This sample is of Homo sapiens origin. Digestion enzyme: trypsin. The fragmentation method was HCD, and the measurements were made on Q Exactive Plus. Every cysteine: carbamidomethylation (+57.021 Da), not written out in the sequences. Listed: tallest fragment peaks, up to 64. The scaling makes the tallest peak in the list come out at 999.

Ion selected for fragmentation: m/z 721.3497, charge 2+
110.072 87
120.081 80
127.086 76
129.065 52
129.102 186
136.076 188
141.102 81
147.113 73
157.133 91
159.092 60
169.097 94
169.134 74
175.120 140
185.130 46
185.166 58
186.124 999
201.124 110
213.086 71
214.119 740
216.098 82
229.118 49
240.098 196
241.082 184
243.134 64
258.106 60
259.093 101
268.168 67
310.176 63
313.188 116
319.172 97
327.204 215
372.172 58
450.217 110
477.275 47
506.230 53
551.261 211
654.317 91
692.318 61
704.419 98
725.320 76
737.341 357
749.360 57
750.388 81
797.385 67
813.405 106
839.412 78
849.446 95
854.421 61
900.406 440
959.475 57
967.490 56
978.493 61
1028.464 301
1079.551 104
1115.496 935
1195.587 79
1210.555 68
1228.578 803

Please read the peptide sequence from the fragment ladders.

From precursor m/z 721.3497 and charge 2+, the neutral mass comes to 1440.685 Da.

Series: y; read from: C-terminus; start: water plus a proton (19.018):
y1 175.120: +156.102 = R
y3 319.172: +144.052 = possibly G + S
y4 450.217: +131.045 = M
y5 551.261: +101.044 = T
y6 737.341: +186.080 = W
y7 900.406: +163.065 = Y
y8 1028.464: +128.058 = Q
y9 1115.496: +87.032 = S
y10 1228.578: +113.082 = L/I
Interval from the last y ion to the full peptide (MH+): 213.11 = possibly G + R, or N + V

b ions: N-terminus first, starting mass one proton (1.007):
b2 214.119: +213.112 = possibly G + R, or N + V
b3 327.204: +113.085 = L/I

These steps get as far as {213.112}LSQYWTM{144.052}R, leaving the gaps open. Leu and Ile weigh the same, so both are written L.

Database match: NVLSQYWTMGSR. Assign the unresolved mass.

213.112 Da is NV, whose residues add up to 213.111.
144.052 Da is GS, whose residues add up to 144.053.
Whole peptide: calculated 1440.682 Da, measured 1440.685.

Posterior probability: 99%
Ions assigned:
y1	175.120
y3	319.172
y4	450.217
y5	551.261
y6	737.341
y7	900.406
y8	1028.464
y9	1115.496
y10	1228.578
b2	214.119
b3	327.204
b3-NH3	310.176
a2	186.124
int LS	201.124
int SQ	216.098
Imm-Y	136.076
Imm-W	159.092